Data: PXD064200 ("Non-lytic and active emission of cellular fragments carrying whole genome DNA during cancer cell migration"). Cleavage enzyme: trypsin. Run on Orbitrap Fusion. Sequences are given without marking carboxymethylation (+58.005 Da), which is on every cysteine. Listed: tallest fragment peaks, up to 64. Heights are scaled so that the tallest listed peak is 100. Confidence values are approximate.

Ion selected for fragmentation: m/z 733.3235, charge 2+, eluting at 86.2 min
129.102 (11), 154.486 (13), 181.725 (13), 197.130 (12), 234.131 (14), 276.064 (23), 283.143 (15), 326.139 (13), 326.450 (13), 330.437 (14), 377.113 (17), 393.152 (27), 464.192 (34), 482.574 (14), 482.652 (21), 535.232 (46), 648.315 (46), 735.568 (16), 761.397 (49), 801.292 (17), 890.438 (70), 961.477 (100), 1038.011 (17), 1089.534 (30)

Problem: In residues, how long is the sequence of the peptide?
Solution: 13 amino acid residues.

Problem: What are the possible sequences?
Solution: CNTQAELLAAGCR
Chance of being right: 99%

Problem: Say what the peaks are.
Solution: y3 +GCR at 393.152; y4 +A at 464.192; y5 +A at 535.232; y6 +L at 648.315; y7 +L at 761.397; y8 +E at 890.438; y9 +A at 961.477; y10 +Q at 1089.534; b2 +CN at 276.064; b3 +T at 377.113

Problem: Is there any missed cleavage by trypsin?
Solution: No missed cleavages.